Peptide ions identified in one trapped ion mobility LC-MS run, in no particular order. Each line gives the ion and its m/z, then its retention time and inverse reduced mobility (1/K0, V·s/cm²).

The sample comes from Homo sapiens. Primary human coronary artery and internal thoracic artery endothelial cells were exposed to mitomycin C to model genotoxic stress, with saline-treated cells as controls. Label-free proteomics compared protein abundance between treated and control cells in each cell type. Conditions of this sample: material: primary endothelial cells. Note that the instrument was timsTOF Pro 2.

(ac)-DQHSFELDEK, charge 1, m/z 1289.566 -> 1/K0 1.542, RT 25.0 min
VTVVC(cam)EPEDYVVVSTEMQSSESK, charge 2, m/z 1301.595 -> 1/K0 1.292, RT 42.5 min
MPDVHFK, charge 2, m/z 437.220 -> 1/K0 0.768, RT 17.5 min
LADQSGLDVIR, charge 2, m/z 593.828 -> 1/K0 0.889, RT 26.6 min
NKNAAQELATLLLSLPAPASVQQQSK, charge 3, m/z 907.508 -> 1/K0 1.007, RT 61.6 min
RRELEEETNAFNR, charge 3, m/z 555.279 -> 1/K0 0.811, RT 12.0 min
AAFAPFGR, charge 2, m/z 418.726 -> 1/K0 0.755, RT 27.1 min
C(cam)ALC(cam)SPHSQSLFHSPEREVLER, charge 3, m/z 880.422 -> 1/K0 0.980, RT 25.3 min
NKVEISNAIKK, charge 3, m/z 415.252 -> 1/K0 0.717, RT 9.8 min
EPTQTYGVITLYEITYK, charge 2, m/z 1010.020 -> 1/K0 1.168, RT 54.1 min
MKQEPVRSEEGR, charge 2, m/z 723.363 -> 1/K0 0.969, RT 5.9 min
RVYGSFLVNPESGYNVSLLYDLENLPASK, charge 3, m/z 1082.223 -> 1/K0 1.077, RT 60.5 min
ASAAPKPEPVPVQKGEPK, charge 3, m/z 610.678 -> 1/K0 0.920, RT 10.7 min
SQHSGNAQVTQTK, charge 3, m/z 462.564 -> 1/K0 0.739, RT 5.1 min
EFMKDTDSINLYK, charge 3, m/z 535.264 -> 1/K0 0.832, RT 28.7 min
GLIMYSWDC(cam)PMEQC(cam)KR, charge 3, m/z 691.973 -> 1/K0 0.897, RT 41.2 min
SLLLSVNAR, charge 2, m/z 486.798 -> 1/K0 0.832, RT 30.7 min
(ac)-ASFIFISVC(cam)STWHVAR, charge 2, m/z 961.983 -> 1/K0 1.235, RT 51.6 min
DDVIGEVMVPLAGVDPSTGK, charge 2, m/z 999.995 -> 1/K0 1.159, RT 56.2 min
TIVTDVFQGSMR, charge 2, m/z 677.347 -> 1/K0 0.939, RT 41.4 min
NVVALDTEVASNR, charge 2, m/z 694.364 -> 1/K0 1.010, RT 23.7 min
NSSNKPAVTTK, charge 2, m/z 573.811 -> 1/K0 0.893, RT 5.6 min
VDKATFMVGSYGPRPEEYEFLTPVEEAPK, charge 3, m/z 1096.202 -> 1/K0 1.083, RT 49.9 min
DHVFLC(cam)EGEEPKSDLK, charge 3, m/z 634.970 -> 1/K0 0.898, RT 20.5 min
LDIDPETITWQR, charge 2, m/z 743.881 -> 1/K0 1.000, RT 43.9 min
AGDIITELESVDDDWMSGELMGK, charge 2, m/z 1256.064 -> 1/K0 1.283, RT 62.3 min
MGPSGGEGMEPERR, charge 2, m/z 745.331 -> 1/K0 0.971, RT 9.9 min
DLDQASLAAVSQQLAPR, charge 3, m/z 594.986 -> 1/K0 0.901, RT 46.0 min
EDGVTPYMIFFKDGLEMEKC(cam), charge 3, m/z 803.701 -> 1/K0 0.932, RT 58.7 min
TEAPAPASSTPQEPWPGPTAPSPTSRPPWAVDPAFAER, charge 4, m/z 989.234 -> 1/K0 1.064, RT 51.2 min
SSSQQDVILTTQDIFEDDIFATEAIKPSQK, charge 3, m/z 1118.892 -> 1/K0 1.212, RT 59.9 min
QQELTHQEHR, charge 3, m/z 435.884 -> 1/K0 0.733, RT 5.4 min
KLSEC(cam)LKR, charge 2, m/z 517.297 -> 1/K0 0.860, RT 7.1 min
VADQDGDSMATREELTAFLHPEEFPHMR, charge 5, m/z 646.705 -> 1/K0 0.907, RT 49.8 min
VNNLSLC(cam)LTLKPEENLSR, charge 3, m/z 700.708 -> 1/K0 0.872, RT 42.5 min
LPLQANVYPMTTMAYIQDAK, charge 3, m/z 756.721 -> 1/K0 1.029, RT 54.4 min
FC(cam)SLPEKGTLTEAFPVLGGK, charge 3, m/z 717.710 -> 1/K0 0.919, RT 50.1 min
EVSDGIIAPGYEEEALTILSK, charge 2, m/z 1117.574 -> 1/K0 1.236, RT 58.4 min
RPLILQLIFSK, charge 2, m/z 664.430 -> 1/K0 0.963, RT 58.2 min
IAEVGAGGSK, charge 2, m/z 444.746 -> 1/K0 0.775, RT 7.9 min
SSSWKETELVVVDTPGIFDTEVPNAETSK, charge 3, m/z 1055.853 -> 1/K0 1.062, RT 53.6 min
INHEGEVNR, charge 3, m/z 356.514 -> 1/K0 0.699, RT 5.7 min
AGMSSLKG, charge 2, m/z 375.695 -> 1/K0 0.711, RT 9.6 min
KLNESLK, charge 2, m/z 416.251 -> 1/K0 0.769, RT 6.7 min
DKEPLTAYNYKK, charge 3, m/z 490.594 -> 1/K0 0.805, RT 12.0 min
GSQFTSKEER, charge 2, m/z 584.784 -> 1/K0 0.919, RT 6.3 min
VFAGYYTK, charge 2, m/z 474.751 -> 1/K0 0.794, RT 17.2 min
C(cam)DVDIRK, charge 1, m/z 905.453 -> 1/K0 1.195, RT 7.6 min
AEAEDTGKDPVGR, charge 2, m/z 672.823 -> 1/K0 0.927, RT 7.2 min
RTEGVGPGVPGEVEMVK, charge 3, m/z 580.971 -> 1/K0 0.860, RT 25.8 min
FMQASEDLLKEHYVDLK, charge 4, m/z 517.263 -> 1/K0 0.809, RT 38.3 min
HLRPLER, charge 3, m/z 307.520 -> 1/K0 0.681, RT 7.6 min
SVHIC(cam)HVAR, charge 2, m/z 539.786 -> 1/K0 0.873, RT 7.5 min
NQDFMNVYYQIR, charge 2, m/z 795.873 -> 1/K0 1.042, RT 42.1 min
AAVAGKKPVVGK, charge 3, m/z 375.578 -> 1/K0 0.726, RT 6.5 min
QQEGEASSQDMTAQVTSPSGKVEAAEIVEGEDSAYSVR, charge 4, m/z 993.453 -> 1/K0 1.159, RT 37.8 min
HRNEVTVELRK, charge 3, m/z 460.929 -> 1/K0 0.764, RT 8.8 min